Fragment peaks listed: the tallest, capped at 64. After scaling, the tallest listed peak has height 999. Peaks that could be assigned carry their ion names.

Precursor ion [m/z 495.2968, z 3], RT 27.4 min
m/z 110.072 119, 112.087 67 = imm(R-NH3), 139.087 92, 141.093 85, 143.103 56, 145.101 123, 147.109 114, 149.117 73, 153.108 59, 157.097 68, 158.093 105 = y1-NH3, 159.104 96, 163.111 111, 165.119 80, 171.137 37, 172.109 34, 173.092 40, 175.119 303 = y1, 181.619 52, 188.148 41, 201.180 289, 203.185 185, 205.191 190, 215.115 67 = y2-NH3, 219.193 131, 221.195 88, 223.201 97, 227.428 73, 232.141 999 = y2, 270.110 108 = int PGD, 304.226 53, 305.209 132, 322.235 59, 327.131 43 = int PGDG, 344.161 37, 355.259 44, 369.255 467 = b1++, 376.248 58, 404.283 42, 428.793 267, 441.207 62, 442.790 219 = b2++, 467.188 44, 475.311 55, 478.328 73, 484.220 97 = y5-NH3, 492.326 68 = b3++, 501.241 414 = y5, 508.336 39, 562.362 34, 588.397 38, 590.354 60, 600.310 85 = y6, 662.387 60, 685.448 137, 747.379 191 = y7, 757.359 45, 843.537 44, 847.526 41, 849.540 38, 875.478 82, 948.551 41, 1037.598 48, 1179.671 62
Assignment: [iTRAQ8plex]-K[iTRAQ8plex]FVPGDGR
Est. probability: 98%
Chemical formula: C53[13C]14H110N18[15N]2O17
Theoretical neutral mass: 1482.8768 Da
Matched intensity: 45%
Backbone bonds with an ion: 5 of 7
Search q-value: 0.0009
From protein: SRCR domain-containing protein (A0A452EPW9)
Observed mass: 1482.869 Da
Order taken from the database: P4-D6

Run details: The biological source of the sample is Capra hircus. Sample details: strain: Anhui white goat; material: ovary; itraq mix: prepubertal and pubertal ovaries. Proteolysis was carried out with trypsin. Data were collected on Q Exactive HF.